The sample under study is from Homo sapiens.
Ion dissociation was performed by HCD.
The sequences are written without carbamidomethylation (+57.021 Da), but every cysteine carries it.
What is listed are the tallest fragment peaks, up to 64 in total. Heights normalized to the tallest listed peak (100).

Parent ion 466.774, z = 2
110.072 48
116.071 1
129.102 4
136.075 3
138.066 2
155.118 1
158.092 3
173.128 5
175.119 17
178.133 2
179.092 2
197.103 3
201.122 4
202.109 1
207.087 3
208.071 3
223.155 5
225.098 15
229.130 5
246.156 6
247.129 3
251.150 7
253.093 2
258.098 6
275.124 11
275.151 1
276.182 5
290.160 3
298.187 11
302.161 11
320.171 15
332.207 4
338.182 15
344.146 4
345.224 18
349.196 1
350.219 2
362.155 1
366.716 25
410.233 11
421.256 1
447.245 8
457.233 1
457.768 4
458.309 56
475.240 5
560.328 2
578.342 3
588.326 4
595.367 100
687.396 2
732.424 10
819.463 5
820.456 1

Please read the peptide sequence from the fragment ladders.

The precursor m/z of 466.774 at charge 2+ translates to a neutral mass of 931.533 Da.

Here is the y series, read from the C-terminus and starting from water plus a proton (19.018):
y1 175.119: +156.101 = R
y2 246.156: +71.037 = A
y3 345.224: +99.068 = V
y4 458.309: +113.085 = L/I
y5 595.367: +137.058 = H
y6 732.424: +137.057 = H
y7 819.463: +87.039 = S
From the final y ion to the full peptide (MH+): 113.08 = L/I

b ladder (N-terminus first), start = proton (1.007):
b2 201.122: +200.115 = a mass that would fit L/I + S, or T + V
b3 338.182: +137.060 = H
b4 475.240: +137.058 = H
b5 588.326: +113.086 = L/I
b6 687.396: +99.070 = V
What is left from the last b ion to MH+ less water: 227.13 = a mass that would fit A + R, or L/I + N, or Q + V

For the matched peptide, LSHHLVAR, the calculated mass is 931.535 Da. These steps cannot tell L from I.

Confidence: very strong, 99%
Ions assigned:
- 175.119: y1
- 246.156: y2
- 345.224: y3
- 458.309: y4
- 595.367: y5
- 298.187: y5^2
- 732.424: y6
- 366.716: y6^2
- 819.463: y7
- 410.233: y7^2
- 201.122: b2
- 338.182: b3
- 475.240: b4
- 588.326: b5
- 687.396: b6
- 158.092: y1-NH3
- 229.130: y2-NH3
- 578.342: y5-NH3
- 320.171: b3-H2O
- 457.233: b4-H2O
- 173.128: a2
- 447.245: a4
- 560.328: a5
- 457.768: p-H2O^2
- 197.103: int. SH-CO
- 207.087: int. SH-H2O
- 223.155: int. HL-CO
- 225.098: int. SH
- 247.129: int. HH-CO
- 251.150: int. HL
- 275.124: int. HH
- 344.146: int. SHH-H2O
- 350.219: int. HLV
- 362.155: int. SHH
- 421.256: int. HLVA
- 110.072: imm(H)